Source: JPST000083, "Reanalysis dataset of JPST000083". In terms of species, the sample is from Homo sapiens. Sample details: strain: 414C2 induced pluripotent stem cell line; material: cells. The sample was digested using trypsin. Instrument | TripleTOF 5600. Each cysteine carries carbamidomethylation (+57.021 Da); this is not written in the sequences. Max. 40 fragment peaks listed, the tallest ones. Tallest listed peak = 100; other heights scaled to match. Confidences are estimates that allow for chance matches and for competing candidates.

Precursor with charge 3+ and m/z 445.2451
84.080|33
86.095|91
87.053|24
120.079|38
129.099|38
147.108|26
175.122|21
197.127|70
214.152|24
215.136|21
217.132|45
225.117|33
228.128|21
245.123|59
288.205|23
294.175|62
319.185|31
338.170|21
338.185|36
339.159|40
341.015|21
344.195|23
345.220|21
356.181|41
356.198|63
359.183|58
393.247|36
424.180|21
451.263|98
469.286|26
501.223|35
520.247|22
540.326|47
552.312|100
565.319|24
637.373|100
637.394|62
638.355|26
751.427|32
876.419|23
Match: QININNPFVFK, high, 99%
Modified residues: none | Elemental formula: C63H96N16O16 | Precursor error: -4.2 ppm | Intensity explained: 46% | Backbone bonds with an ion: 5 of 10 | From protein: Cleavage and polyadenylation specificity factor subunit 3 (CPSF3, Q9UKF6) | Position in protein: 296-306 | Taxon: Homo sapiens | Order not shown by the fragments: Q1-N3, I4-N5, V9-K11
What each peak is:
637.373 → y5
451.263 → b4-18
86.095 → imm. L/I
197.127 → y3^2+
356.198 → b3
540.326 → y4
120.079 → imm. F
338.185 → b3-18
393.247 → y3
84.080 → imm. K-17
751.427 → y6
319.185 → y5^2+
565.319 → b5-18
214.152 → a2
344.195 → PFV internal